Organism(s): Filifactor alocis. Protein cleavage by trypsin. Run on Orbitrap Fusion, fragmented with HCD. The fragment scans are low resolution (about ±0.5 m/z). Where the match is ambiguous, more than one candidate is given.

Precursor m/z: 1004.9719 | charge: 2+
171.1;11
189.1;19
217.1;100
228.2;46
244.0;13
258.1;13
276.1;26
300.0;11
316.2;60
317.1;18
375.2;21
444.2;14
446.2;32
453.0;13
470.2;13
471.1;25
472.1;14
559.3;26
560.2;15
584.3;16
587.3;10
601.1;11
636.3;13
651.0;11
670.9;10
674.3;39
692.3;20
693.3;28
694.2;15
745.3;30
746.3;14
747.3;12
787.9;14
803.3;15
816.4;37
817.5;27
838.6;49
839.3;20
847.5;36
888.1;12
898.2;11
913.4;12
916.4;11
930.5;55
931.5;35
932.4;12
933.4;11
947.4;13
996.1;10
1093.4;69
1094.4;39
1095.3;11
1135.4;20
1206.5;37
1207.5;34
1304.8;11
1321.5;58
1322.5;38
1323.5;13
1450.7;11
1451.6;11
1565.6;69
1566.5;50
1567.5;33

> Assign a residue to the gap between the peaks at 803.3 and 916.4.
The residue mass of leucine or isoleucine (L/I) is 113.1, which matches the gap of 113.1.

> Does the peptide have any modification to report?
No, none.

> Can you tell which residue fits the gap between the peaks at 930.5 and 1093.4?
Observed 162.9, residue mass 163.1, matched to tyrosine (Y).

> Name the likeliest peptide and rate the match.
SEVQDEDLYNAADLAVEK
Conf.: 0.99

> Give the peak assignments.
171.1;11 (?)
189.1;19 (a2)
217.1;100 (b2)
228.2;46 (?)
244.0;13 (?)
258.1;13 (y2-H2O)
276.1;26 (y2)
300.0;11 (?)
316.2;60 (b3)
317.1;18 (?)
375.2;21 (y3)
444.2;14 (b4)
446.2;32 (y4)
453.0;13 (?)
470.2;13 (?)
471.1;25 (?)
472.1;14 (?)
559.3;26 (y5 or b5)
560.2;15 (?)
584.3;16 (?)
587.3;10 (?)
601.1;11 (?)
636.3;13 (?)
651.0;11 (?)
670.9;10 (?)
674.3;39 (y6)
692.3;20 (?)
693.3;28 (?)
694.2;15 (?)
745.3;30 (y7)
746.3;14 (y7 isotope)
747.3;12 (?)
787.9;14 (?)
803.3;15 (b7)
816.4;37 (y8)
817.5;27 (?)
838.6;49 (?)
839.3;20 (?)
847.5;36 (y15++)
888.1;12 (?)
898.2;11 (b8-H2O)
913.4;12 (y9-NH3)
916.4;11 (b8)
930.5;55 (y9)
931.5;35 (y9 isotope)
932.4;12 (?)
933.4;11 (?)
947.4;13 (?)
996.1;10 (prec-H2O++)
1093.4;69 (y10)
1094.4;39 (y10 isotope)
1095.3;11 (?)
1135.4;20 (?)
1206.5;37 (y11)
1207.5;34 (y11 isotope)
1304.8;11 (?)
1321.5;58 (y12)
1322.5;38 (y12 isotope)
1323.5;13 (?)
1450.7;11 (y13 or b13)
1451.6;11 (?)
1565.6;69 (y14)
1566.5;50 (y14 isotope)
1567.5;33 (?)

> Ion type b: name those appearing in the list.
b2, b3, b4, b7 and b8.